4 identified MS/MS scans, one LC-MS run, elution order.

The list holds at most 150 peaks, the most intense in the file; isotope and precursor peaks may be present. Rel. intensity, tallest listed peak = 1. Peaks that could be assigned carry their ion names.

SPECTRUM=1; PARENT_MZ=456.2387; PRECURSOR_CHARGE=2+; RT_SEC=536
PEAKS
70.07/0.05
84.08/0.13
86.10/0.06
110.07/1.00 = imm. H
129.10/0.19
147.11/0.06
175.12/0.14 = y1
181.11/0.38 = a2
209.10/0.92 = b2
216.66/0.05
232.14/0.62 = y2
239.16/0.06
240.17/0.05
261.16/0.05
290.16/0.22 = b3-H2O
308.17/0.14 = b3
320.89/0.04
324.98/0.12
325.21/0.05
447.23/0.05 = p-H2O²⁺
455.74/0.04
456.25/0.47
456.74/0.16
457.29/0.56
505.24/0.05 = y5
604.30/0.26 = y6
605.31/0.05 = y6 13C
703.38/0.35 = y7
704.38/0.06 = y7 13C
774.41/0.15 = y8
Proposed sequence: HAVVSADGR
Est. probability: 99%

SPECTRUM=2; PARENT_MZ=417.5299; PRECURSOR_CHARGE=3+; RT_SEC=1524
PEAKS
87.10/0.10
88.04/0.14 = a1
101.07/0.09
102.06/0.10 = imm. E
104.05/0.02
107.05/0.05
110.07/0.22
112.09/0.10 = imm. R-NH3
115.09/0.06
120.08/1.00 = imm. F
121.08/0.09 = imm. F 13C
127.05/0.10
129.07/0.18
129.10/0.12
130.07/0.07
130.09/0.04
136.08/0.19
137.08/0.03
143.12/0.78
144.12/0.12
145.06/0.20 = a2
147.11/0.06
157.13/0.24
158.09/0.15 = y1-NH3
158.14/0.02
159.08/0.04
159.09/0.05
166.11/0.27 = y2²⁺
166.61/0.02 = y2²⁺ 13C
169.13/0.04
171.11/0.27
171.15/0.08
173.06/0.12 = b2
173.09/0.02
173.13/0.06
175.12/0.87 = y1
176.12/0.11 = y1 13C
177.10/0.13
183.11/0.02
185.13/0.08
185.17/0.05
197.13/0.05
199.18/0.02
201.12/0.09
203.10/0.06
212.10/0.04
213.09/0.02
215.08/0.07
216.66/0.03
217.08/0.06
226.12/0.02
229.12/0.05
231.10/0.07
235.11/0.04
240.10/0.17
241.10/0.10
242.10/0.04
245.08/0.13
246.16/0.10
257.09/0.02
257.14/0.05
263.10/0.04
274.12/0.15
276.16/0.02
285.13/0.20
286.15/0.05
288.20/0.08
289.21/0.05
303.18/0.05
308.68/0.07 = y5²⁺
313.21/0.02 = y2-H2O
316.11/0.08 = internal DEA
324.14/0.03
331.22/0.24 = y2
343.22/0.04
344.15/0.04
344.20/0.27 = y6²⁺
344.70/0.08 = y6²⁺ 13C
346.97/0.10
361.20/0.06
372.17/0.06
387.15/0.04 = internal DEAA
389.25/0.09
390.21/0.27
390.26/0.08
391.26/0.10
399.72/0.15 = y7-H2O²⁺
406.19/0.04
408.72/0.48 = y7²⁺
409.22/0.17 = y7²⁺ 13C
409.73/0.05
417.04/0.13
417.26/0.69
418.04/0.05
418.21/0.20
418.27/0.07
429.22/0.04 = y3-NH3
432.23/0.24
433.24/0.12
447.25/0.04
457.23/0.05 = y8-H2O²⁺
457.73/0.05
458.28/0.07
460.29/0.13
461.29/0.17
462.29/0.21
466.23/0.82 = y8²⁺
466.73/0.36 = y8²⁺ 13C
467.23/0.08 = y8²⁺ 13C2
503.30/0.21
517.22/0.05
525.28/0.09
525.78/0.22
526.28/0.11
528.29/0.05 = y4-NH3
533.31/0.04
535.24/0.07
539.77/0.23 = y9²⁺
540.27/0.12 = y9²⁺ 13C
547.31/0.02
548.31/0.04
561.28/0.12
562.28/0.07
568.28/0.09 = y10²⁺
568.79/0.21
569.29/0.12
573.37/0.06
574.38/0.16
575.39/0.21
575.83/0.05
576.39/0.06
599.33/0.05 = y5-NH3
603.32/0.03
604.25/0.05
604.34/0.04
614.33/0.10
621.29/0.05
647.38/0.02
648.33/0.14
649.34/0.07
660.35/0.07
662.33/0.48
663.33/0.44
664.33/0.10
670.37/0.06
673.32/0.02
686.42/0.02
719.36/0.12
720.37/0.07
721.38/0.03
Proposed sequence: DGFDEAAVDRR
Est. probability: 99%

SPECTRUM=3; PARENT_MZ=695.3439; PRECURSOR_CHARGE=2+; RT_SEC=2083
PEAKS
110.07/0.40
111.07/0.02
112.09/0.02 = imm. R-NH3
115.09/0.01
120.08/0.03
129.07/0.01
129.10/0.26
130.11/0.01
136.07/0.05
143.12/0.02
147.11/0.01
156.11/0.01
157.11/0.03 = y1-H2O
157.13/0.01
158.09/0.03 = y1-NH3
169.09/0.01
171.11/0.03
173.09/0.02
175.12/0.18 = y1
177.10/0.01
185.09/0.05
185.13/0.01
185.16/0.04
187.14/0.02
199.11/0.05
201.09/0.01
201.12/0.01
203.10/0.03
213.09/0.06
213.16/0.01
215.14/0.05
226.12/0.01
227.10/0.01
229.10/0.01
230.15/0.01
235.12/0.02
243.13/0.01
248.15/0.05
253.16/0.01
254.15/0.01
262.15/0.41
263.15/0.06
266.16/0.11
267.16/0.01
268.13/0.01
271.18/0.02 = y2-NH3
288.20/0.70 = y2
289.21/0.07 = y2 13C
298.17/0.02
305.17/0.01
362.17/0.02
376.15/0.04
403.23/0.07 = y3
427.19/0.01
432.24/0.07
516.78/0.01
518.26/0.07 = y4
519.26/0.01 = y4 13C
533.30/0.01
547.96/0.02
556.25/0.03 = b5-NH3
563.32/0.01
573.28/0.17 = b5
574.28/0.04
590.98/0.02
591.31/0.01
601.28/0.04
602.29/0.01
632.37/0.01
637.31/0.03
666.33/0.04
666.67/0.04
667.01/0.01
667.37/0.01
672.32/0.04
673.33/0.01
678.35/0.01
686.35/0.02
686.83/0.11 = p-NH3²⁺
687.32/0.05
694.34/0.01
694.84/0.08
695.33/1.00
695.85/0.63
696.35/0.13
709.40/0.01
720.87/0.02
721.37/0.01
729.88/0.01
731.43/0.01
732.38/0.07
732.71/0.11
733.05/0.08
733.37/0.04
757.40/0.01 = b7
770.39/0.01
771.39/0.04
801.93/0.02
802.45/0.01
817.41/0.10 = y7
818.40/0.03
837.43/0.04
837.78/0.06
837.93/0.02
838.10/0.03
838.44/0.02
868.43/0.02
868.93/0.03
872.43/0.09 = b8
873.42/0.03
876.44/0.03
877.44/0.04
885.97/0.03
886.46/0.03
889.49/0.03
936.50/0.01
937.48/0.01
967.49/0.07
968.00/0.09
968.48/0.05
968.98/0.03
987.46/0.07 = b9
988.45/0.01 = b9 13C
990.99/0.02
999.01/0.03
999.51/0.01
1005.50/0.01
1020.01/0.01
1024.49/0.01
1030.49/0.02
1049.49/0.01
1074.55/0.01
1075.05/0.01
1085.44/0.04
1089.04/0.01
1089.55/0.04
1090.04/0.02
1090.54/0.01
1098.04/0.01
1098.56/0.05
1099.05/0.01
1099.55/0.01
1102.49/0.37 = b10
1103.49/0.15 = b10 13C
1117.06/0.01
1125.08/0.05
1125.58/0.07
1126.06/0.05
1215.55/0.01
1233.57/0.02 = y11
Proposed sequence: RMVADLADDDLR
Est. probability: 99%

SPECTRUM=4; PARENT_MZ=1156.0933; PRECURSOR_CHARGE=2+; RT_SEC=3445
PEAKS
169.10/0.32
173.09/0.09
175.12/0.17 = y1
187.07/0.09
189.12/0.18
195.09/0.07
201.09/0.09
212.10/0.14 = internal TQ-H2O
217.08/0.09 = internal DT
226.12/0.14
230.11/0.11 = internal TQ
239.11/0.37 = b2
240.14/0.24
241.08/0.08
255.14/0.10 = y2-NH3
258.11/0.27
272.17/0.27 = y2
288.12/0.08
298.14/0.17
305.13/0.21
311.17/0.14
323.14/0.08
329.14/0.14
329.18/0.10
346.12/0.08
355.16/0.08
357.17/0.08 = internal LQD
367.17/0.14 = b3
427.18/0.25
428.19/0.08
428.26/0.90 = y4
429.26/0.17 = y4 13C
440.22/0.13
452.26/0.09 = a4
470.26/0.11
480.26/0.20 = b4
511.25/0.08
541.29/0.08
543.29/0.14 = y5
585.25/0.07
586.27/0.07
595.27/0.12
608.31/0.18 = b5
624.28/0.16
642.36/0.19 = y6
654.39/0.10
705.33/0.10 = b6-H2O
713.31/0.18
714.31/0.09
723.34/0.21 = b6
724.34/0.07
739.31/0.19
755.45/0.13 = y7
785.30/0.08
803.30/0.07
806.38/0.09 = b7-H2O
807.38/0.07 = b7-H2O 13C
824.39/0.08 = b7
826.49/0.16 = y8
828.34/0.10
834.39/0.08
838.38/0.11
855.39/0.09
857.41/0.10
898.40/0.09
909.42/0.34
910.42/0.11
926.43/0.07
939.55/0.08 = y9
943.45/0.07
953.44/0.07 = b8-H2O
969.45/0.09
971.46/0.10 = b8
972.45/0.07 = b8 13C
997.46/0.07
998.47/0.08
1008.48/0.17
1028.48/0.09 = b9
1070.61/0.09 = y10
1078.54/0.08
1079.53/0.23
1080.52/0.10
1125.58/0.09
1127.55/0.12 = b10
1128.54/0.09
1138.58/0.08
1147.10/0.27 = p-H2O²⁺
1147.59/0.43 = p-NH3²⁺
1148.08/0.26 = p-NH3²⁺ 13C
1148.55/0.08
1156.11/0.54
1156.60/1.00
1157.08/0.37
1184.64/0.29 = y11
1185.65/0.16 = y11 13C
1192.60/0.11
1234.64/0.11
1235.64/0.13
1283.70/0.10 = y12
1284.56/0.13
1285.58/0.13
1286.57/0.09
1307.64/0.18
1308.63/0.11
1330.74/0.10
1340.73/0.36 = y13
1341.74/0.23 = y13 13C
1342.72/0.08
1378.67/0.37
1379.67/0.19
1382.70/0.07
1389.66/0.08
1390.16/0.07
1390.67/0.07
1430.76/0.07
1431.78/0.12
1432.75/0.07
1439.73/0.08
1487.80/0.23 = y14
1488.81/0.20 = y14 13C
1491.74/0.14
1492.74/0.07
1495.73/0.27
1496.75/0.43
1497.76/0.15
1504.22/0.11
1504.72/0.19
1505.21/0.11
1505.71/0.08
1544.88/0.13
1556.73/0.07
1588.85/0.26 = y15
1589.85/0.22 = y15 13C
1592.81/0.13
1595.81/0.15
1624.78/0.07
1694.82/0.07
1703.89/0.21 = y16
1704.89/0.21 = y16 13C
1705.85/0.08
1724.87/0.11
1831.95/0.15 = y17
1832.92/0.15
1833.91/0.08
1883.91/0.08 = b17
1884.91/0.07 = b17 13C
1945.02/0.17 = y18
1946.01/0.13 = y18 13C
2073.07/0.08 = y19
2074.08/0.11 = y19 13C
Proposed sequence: HTQLQDTFGVNMLAIVDGVPR
Est. probability: 99%

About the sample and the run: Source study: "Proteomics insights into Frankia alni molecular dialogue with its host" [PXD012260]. The sample under study is from Frankia alni ACN14a. Proteins briefly run into SDS-PAGE, excised as a single band, trypsin-digested; peptides analysed by nanoLC-MS/MS on a Q Exactive HF. Sample details: strain: ACN14a. The protease used was trypsin.